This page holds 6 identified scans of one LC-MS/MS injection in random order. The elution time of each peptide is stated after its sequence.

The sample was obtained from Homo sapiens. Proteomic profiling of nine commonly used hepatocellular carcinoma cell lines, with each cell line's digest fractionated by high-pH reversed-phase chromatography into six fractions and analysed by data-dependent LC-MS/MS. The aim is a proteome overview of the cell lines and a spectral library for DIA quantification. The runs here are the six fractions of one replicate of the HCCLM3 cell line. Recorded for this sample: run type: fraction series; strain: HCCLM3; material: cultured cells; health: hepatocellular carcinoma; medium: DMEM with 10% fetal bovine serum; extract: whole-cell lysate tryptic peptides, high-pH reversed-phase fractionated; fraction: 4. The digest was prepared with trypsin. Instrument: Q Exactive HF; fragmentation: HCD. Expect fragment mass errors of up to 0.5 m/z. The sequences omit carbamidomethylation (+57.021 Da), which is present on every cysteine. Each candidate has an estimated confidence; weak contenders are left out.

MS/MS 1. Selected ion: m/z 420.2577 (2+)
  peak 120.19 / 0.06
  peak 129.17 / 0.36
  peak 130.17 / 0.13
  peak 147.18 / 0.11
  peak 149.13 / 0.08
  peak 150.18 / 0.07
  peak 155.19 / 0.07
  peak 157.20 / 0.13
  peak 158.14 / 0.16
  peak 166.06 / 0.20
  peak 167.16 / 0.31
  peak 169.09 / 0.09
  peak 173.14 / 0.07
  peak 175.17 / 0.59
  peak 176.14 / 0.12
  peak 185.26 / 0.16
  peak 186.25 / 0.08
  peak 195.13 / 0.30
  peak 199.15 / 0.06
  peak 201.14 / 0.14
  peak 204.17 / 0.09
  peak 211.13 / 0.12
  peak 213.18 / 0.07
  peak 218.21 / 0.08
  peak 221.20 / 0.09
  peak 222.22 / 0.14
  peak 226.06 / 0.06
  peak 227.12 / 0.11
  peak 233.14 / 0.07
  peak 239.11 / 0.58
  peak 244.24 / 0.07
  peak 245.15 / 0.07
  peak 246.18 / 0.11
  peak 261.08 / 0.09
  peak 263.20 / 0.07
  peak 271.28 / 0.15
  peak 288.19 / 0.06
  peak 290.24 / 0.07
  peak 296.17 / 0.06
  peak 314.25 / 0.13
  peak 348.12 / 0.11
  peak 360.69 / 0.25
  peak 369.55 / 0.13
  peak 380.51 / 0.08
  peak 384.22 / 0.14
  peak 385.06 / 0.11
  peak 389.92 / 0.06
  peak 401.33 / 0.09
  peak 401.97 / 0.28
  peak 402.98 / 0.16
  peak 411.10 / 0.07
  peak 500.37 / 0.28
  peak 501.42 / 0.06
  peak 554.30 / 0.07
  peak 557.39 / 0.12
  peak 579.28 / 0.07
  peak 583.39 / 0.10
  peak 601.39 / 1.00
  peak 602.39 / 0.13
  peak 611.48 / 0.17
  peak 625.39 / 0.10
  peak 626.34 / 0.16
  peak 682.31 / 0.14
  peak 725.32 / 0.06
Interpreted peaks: 175.17 y1 +R, 288.19 y2 +L, 401.33 y3 +L, 500.37 y4 +V, 601.39 y5 +T, 239.11 b2 +TH, 157.20 y1-H2O, 158.14 y1-NH3, 271.28 y2-NH3, 384.22 y3-NH3, 583.39 y5-H2O, 221.20 b2-H2O, 211.13 a2, 501.42 y4 13C, 602.39 y5 13C
ID: THTVLLR [99%]
RT: 20.2 min

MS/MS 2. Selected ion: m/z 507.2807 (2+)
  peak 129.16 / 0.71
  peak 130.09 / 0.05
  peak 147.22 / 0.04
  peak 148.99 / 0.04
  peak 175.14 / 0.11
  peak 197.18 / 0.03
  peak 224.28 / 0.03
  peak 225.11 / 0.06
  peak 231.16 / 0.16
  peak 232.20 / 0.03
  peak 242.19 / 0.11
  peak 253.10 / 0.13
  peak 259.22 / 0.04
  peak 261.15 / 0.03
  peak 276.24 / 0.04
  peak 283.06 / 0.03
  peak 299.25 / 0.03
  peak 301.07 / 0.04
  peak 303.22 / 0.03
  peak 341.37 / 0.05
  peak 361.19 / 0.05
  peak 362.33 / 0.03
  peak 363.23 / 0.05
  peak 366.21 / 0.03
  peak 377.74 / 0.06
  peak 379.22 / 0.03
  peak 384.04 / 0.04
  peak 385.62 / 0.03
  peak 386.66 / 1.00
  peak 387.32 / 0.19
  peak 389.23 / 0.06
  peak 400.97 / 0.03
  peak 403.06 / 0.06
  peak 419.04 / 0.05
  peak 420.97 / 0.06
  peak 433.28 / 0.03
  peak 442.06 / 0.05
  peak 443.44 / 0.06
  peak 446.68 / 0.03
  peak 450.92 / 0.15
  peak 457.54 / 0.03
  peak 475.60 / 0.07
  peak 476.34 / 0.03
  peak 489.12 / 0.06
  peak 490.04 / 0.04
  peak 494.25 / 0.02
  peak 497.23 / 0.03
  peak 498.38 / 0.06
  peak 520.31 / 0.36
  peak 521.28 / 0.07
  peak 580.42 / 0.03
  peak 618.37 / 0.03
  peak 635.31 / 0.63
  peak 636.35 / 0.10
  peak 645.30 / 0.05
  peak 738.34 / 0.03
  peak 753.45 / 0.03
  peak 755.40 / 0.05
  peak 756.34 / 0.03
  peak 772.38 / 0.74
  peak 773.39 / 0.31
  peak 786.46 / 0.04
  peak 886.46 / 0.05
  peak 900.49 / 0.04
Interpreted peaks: 175.14 y1 +R, 276.24 y2 +T, 389.23 y3 +L, 520.31 y4 +M, 635.31 y5 +D, 772.38 y6 +H, 386.66 y6 2+, 900.49 y7 +K, 450.92 y7 2+, 242.19 b2 +LK, 379.22 b3 +H, 494.25 b4 +D, 738.34 b6 +ML, 259.22 y2-NH3, 618.37 y5-NH3, 755.40 y6-NH3, 224.28 b2-H2O, 225.11 b2-NH3, 476.34 b4-H2O, 521.28 y4 13C, 636.35 y5 13C, 756.34 y6-NH3 13C, 773.39 y6 13C
ID: LKHDMLTR [99%]
RT: 15.8 min

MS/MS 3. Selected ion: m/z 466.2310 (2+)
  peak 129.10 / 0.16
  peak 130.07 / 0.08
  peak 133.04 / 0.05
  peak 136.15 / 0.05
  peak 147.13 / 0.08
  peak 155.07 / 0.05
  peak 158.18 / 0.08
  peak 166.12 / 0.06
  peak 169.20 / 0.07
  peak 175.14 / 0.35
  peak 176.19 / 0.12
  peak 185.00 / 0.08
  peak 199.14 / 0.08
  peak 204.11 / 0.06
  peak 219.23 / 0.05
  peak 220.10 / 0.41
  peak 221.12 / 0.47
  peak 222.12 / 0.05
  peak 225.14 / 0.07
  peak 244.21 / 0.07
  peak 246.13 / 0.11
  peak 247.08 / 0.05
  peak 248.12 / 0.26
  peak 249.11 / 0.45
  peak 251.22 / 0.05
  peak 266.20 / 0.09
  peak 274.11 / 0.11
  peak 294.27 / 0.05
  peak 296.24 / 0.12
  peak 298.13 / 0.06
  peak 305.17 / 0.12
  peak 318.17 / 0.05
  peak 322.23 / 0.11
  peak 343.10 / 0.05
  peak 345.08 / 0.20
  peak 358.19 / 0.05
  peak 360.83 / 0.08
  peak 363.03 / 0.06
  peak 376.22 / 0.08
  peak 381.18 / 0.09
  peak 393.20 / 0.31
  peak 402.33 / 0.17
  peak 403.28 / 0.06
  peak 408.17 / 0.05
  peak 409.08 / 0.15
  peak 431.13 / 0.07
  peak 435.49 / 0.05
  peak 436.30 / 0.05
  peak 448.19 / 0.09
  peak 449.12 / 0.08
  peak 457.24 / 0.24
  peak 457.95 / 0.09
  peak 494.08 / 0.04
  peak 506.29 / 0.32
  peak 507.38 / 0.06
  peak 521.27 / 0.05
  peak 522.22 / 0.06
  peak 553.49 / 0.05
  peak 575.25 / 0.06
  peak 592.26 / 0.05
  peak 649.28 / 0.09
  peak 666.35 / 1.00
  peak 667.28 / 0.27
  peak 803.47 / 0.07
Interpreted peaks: 175.14 y1 +R, 322.23 y2 +F, 393.20 y3 +A, 506.29 y4 +L, 666.35 y5 +C, 803.47 y6 +H, 402.33 y6 2+, 266.20 b2 +QH, 158.18 y1-NH3, 305.17 y2-NH3, 376.22 y3-NH3, 649.28 y5-NH3, 248.12 b2-H2O, 249.11 b2-NH3, 408.17 b3-H2O, 409.08 b3-NH3, 521.27 b4-H2O, 522.22 b4-NH3, 592.26 b5-H2O, 457.24 prec-H2O 2+, 507.38 y4 13C, 667.28 y5 13C
ID: QHCLAFR [99%]
RT: 22.0 min

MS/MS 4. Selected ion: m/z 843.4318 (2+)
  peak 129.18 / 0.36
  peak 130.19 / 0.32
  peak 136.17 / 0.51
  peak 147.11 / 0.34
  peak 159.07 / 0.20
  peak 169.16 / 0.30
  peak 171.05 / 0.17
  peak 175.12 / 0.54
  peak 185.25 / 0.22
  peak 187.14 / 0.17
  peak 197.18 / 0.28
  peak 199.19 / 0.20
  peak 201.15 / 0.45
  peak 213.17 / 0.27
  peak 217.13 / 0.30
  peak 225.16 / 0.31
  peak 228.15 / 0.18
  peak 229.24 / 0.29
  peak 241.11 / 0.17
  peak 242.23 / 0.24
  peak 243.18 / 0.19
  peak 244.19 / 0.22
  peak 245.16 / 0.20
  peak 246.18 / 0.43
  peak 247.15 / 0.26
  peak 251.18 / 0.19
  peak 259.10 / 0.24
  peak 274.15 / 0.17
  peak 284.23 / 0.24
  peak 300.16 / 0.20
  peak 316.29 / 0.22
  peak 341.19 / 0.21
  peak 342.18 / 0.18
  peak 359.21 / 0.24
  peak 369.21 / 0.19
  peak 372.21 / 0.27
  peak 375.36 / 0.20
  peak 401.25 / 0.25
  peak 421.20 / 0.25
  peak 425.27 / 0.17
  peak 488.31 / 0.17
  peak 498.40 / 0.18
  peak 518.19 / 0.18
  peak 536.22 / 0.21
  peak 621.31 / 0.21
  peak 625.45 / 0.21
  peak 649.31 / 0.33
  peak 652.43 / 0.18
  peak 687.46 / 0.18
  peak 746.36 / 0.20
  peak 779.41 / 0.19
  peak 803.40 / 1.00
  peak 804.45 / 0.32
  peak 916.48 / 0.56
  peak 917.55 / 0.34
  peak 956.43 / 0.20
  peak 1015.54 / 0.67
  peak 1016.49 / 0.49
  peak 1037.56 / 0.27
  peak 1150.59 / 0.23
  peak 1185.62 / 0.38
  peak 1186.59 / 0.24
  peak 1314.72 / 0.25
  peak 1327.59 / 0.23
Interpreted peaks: 147.11 y1 +K, 246.18 y2 +V, 359.21 y3 +I, 488.31 y4 +E, 1037.56 y8, 1150.59 y9 +I, 213.17 b2 +DP, 536.22 b5 +VSH, 649.31 b6 +I, 956.43 b8 +CF, 1327.59 b11 +IEE, 129.18 y1-H2O, 228.15 y2-H2O, 229.24 y2-NH3, 341.19 y3-H2O, 518.19 b5-H2O, 284.23 a3, 621.31 a6
ID: DPVSHICFIEEIVK [99%]
RT: 69.6 min

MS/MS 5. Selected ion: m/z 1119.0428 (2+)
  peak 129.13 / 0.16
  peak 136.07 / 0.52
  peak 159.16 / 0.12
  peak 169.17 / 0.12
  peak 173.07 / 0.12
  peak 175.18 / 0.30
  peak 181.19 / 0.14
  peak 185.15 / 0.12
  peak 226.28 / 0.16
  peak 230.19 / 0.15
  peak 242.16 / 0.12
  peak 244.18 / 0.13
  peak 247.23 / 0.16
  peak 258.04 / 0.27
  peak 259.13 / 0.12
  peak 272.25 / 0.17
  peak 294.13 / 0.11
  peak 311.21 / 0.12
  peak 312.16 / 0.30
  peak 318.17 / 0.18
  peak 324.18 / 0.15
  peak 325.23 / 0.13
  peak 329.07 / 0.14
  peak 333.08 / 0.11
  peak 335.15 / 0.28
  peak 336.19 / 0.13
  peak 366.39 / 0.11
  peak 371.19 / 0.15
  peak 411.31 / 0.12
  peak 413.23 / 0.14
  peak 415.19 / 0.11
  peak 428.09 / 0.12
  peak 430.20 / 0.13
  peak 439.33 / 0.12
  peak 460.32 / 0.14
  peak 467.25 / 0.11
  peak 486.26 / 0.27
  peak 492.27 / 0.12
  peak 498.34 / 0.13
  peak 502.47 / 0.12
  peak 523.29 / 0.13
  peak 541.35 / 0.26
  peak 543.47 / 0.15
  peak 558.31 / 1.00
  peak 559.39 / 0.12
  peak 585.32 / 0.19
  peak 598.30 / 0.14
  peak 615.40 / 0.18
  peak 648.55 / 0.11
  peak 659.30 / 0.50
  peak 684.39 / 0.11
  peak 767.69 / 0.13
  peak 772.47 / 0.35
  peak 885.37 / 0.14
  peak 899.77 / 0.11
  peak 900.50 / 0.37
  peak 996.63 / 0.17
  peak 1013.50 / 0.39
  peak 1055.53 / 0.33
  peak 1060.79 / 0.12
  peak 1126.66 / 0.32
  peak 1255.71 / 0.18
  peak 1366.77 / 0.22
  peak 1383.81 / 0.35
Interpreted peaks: 175.18 y1 +R, 333.08 y3 +GT, 558.31 y5 +PQ, 659.30 y6 +T, 772.47 y7 +I, 900.50 y8 +Q, 1013.50 y9 +L, 1126.66 y10 +L, 1255.71 y11 +E, 1383.81 y12 +Q, 173.07 b2 +AT, 336.19 b3 +Y, 541.35 y5-NH3, 996.63 y9-NH3, 1366.77 y12-NH3, 318.17 b3-H2O, 136.07 immonium Y, 559.39 y5 13C
ID: ATYCSVGDQELLQITPQGTR [99%]
RT: 58.2 min

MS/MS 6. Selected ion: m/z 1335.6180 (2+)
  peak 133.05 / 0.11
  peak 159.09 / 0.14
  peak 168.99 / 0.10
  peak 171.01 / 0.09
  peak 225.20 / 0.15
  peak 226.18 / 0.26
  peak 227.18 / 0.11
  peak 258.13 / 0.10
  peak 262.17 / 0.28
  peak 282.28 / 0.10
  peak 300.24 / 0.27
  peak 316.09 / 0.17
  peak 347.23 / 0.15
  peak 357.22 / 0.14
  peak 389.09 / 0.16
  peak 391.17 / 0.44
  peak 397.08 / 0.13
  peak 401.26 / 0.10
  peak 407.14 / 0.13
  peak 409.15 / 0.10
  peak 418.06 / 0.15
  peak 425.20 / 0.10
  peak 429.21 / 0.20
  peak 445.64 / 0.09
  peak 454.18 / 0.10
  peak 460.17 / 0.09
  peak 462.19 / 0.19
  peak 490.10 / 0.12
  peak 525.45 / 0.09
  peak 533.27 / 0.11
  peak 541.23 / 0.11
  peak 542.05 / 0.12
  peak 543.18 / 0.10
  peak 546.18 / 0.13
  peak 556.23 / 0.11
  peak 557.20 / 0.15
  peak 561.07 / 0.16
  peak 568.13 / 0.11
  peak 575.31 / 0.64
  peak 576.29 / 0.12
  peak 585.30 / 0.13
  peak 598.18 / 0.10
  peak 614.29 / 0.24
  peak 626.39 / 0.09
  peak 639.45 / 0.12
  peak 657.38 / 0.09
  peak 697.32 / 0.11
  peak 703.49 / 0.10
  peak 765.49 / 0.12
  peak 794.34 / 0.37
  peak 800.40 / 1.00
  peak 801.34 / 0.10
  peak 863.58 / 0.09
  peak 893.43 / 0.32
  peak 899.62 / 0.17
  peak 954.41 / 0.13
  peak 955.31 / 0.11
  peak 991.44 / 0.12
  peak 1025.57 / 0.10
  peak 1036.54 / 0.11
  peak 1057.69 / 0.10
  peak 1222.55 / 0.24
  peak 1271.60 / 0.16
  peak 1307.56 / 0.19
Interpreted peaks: 407.14 y3 +FLK, 575.31 y5 +PA, 703.49 y6 +Q, 800.40 y7 +P, 899.62 y8 +V, 1036.54 y9 +H, 262.17 b2 +TC, 391.17 b3 +E, 490.10 b4 +V, 561.07 b5 +A, 614.29 b6-H2O, 462.19 a4, 533.27 a5, 159.09 immonium W, 576.29 y5 13C, 801.34 y7 13C
ID: TCEVAAWCPVEDDTHVPQPAFLK [99%]
RT: 65.3 min